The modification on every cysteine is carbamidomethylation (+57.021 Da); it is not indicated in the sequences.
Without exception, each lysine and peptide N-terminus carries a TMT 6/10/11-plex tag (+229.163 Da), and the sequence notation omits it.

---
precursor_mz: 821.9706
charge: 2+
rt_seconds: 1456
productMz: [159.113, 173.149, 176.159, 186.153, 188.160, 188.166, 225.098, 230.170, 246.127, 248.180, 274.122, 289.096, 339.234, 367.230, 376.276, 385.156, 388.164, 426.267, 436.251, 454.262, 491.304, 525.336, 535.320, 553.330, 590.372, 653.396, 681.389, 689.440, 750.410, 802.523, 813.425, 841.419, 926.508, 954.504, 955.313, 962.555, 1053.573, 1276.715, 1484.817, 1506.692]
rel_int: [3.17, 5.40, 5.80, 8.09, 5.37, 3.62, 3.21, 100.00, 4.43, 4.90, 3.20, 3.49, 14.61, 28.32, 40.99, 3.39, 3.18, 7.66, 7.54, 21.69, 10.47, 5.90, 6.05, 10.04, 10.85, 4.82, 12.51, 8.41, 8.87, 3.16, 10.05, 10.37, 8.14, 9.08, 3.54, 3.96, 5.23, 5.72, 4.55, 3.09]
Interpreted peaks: 376.276 (y1), 491.304 (y2), 590.372 (y3), 689.440 (y4), 802.523 (y5), 962.555 (y6), 1276.715 (y9), 367.230 (b1), 454.262 (b2), 553.330 (b3), 681.389 (b4), 841.419 (b5), 954.504 (b6), 1053.573 (b7), 436.251 (b2-H2O), 535.320 (b3-H2O), 339.234 (a1), 426.267 (a2), 525.336 (a3), 653.396 (a4), 813.425 (a5), 926.508 (a6), 246.127 (CL-CO internal), 274.122 (CL internal), 289.096 (QC internal), 388.164 (VQC internal), 230.170 (tag ion)
Leading candidate: HSVQCLVVDK (secure, 99%)
Formula: C66[13C]8H125N17[15N]2O20S
Monoisotopic mass: 1641.9278 Da
Error: -0.7 ppm
Cleavages seen: 9 of 9
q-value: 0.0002
Source protein: Rab proteins geranylgeranyltransferase component A 1 (Chm, P37727)

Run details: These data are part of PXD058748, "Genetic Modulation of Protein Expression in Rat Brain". Origin (species): Rattus norvegicus. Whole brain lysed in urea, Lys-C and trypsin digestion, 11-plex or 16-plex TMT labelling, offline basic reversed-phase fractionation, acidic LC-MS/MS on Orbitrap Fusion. Sample conditions: material: whole brain. Digested with trypsin. The fragmentation method was HCD, and the measurements were made on Orbitrap Fusion.